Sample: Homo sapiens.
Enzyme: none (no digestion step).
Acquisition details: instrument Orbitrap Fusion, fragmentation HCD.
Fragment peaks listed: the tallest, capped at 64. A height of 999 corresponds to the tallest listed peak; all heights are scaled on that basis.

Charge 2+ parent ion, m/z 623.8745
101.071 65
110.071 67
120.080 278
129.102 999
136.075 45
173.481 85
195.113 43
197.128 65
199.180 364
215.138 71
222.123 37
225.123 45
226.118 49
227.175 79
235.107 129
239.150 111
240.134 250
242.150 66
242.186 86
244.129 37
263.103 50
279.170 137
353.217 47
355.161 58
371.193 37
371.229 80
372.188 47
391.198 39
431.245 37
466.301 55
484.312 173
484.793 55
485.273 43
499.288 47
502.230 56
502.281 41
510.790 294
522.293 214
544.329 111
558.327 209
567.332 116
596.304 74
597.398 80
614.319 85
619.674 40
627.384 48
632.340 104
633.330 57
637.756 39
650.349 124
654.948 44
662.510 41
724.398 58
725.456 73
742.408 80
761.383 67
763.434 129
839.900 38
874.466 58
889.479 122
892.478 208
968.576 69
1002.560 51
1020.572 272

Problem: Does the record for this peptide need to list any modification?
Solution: No, nothing to report.

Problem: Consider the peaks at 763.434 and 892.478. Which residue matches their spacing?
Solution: A gap of 129.044 fits glutamate (E), residue mass 129.043.

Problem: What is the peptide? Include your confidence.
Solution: LLKEIQKDFL
ID confidence: secure, 99%

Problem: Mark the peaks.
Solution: 101.071 imm(Q); 120.080 imm(F); 199.180 a2; 227.175 b2; 235.107 internal-DF-CO; 242.150 internal-IQ; 242.186 internal-LK; 244.129 internal-KD; 263.103 internal-DF; 279.170 y2; 353.217 internal-LKE-H2O; 371.193 internal-EIQ; 371.229 internal-LKE; 372.188 internal-QKD; 391.198 internal-KDF; 466.301 b4-H2O; 484.312 b4; 484.793 b8^2; 485.273 internal-IQKD; 499.288 internal-KEIQ; 502.281 y8-NH3^2; 510.790 y8^2; 522.293 y4; 558.327 b9^2; 567.332 y9^2; 597.398 b5; 632.340 y5-H2O; 633.330 y5-NH3; 650.349 y5; 725.456 b6; 763.434 y6; 874.466 y7-H2O; 892.478 y7; 968.576 b8; 1002.560 y8-H2O; 1020.572 y8

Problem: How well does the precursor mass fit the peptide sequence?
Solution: The mass error is +0.9 ppm, as the calculated m/z is 623.8739.

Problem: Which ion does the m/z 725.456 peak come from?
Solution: The peak at m/z 725.456 comes from b6, that is, the first 6 residues (LLKEIQ), charge 1+.

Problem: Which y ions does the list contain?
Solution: y2, y4, y5, y6, y7, y8 and y9.

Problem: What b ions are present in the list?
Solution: b2, b4, b5, b6, b8 and b9.